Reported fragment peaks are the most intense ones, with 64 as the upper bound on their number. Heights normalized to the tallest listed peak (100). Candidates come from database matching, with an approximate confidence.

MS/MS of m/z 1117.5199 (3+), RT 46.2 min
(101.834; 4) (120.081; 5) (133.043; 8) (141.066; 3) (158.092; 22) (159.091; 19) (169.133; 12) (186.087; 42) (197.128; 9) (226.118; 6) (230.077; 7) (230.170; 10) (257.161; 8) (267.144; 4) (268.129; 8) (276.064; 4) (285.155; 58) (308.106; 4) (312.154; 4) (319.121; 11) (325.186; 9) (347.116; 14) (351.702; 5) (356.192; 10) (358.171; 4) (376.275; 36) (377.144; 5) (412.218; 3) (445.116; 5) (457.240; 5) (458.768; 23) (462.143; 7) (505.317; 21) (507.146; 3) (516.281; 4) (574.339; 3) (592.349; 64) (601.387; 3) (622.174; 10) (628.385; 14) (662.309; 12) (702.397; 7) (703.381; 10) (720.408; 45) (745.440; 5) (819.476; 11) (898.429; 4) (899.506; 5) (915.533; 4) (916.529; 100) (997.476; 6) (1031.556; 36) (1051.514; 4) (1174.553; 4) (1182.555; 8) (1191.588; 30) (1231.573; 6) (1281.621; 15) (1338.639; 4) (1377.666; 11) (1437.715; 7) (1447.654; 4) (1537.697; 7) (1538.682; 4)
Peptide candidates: {"NAVATGATIDHMVGVDNFC(+57.02)WC(+57.02)DPVQSEK(+229.16)": 0.99}
Formula: C140[13C]4H221N38[15N]O47S3 | Calculated mass: 3349.5369 Da | Precursor error: +0.3 ppm | Intensity explained: 91% | Protein's organism: Oceanidesulfovibrio marinus | Neutral mass: 3349.538 Da | Order not fixed by the main ion series: N1-A2, G6-H11, D16-F18
Peak identities: 376.28 [y1], 505.32 [y2], 592.35 [y3], 720.41 [y4], 819.48 [y5], 916.53 [y6], 458.77 [y6++], 1031.56 [y7], 516.28 [y7++], 1191.59 [y8], 1377.67 [y9], 1537.70 [y10], 1447.65 [y23++], 186.09 [b2], 285.16 [b3], 356.19 [b4], 457.24 [b5], 1051.51 [b11], 1182.56 [b12], 1281.62 [b13], 1338.64 [b14], 1437.72 [b15], 574.34 [y3-H2O], 702.40 [y4-H2O], 703.38 [y4-NH3], 351.70 [y4-H2O++], 899.51 [y6-NH3], 1174.55 [y8-NH3], 267.14 [b3-H2O], 268.13 [b3-NH3], 898.43 [b18-H2O++], 158.09 [a2], 257.16 [a3], 169.13 [PV-CO internal], 197.13 [PV internal], 230.08 [DN internal], 276.06 [C(+57.02)D internal], 308.11 [FC(+57.02) internal], 312.15 [DPV internal], 319.12 [C(+57.02)W-CO internal], 325.19 [PVQ internal], 347.12 [C(+57.02)W internal], 377.14 [DNF internal], 412.22 [PVQS internal], 462.14 [WC(+57.02)D internal], 507.15 [C(+57.02)WC(+57.02) internal], 622.17 [C(+57.02)WC(+57.02)D internal], 120.08 [imm F], 133.04 [imm C(cam)], 159.09 [imm W], 230.17 [intact tag]

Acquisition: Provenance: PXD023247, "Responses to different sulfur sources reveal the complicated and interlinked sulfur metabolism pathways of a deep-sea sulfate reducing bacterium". Species sampled: Oceanidesulfovibrio marinus. Sample conditions: run type: fraction series; strain: CS1; material: cells. Proteins were digested with trypsin. Spectra were acquired by HCD fragmentation; the instrument was Q Exactive Plus.